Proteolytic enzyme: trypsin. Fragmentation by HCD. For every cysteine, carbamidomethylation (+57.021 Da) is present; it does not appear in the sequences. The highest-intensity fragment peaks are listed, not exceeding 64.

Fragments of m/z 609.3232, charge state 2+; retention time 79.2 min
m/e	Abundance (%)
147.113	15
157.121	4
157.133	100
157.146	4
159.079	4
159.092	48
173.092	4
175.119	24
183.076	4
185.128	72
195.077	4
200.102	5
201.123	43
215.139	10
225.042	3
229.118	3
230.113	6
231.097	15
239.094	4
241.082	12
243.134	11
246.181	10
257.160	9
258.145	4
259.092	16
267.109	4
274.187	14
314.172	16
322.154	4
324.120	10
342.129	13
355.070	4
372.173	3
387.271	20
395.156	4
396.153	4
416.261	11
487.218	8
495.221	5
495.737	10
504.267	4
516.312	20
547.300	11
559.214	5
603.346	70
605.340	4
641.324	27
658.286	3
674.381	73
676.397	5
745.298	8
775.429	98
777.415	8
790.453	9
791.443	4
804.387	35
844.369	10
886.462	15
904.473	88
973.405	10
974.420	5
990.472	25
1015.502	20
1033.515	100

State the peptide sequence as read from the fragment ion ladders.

The precursor has m/z 609.3232 and charge 2+, which gives a neutral mass of 1216.632 Da.

y series | from C-terminus | start H2O + H+ (19.018):
y1 175.119: +156.101 = R
y2 274.187: +99.068 = V
y3 387.271: +113.084 = L/I
y4 516.312: +129.041 = E
y5 603.346: +87.034 = S
y6 674.381: +71.035 = A
y7 775.429: +101.048 = T
y8 904.473: +129.044 = E
y9 1033.515: +129.042 = E
Subtract the last y ion from the whole peptide (MH+): 184.12 = a gap that could be A + L/I

b series | from N-terminus | start H+ (1.007):
b2 185.128: +184.121 = a gap that could be A + L/I
b3 314.172: +129.044 = E

Putting the steps together: [gap 184.121]EETASELVR. This is not a full sequence. Read L as L or I.

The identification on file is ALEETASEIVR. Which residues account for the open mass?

184.121 = AL (calculated 184.121)
Calculated mass 1216.630 Da; observed 1216.632 Da.

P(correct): 0.99
Peaks accounted for: a2 at 157.13, internal-TA at 173.09, y1 at 175.12, b2 at 185.13, internal-LE-CO at 215.14, internal-ET at 231.10, internal-EE-H2O at 241.08, internal-LE at 243.13, y2-NH3 at 257.16, internal-EE at 259.09, y2 at 274.19, b3 at 314.17, y3 at 387.27, y4 at 516.31, y5 at 603.35, y6 at 674.38, y7 at 775.43, y8-H2O at 886.46, y8 at 904.47, y9-H2O at 1015.50, y9 at 1033.52
Likely also present: DLWYHEEVK [z=2] - y1 at 147.11, b2 at 229.12, y2 at 246.18, y4 at 504.27, y5 at 641.32, y6 at 804.39, b7 at 973.41, y7 at 990.47